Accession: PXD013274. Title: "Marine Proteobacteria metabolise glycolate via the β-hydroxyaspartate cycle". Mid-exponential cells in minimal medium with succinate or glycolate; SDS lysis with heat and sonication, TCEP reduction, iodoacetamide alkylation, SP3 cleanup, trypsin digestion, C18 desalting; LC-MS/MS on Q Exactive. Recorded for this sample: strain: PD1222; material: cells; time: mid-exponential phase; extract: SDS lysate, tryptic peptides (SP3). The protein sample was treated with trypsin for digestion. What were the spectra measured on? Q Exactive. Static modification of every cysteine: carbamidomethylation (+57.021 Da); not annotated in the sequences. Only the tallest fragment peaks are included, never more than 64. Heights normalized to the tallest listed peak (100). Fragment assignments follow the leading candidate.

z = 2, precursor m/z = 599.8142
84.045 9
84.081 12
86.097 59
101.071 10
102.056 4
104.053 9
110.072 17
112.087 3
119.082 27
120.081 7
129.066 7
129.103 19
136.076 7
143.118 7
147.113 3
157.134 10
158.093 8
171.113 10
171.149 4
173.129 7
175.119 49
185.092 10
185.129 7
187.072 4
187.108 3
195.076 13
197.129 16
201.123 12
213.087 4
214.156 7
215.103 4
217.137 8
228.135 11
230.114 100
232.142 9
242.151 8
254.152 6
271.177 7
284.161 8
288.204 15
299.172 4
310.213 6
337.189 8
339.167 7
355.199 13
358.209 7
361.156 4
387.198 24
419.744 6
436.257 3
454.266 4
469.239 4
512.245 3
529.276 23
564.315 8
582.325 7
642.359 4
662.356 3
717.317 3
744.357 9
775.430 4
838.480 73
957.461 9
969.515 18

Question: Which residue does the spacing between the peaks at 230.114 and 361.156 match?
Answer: The residue mass of methionine (M) is 131.040, which matches the gap of 131.042.

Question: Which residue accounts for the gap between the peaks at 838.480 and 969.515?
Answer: Gap of 131.035 observed, consistent with residue mass 131.040 for methionine (M).

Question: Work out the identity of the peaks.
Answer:
ion	m/z
y(1)	175.119
y(5)	529.276
y(6)	642.359
y(8)	838.480
y(8)(2+)	419.744
y(9)	969.515
b(2)	230.114
b(3)	361.156
y(1)-17	158.093
y(5)-17	512.245
b(2)-17	213.087
GA internal	129.066
EG internal	187.072
PV internal	197.129
PVI internal	310.213
Imm-E-18	84.045
Imm-L/I	86.097
Imm-Q	101.071
Imm-E	102.056
Imm-M	104.053
Imm-R-17	112.087

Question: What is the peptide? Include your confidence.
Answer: TQMPVIPEGAR
P(correct): 99%

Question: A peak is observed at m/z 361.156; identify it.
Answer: The peak at m/z 361.156 belongs to b(3), i.e. the first 3 residues (TQM), charge 1+.

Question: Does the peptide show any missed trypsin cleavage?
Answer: No missed cleavages.

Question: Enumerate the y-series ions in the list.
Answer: y1, y5, y6, y8 and y9.

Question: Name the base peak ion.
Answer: What appears at m/z 230.114 is b(2), namely the first 2 residues (TQ), charge 1+.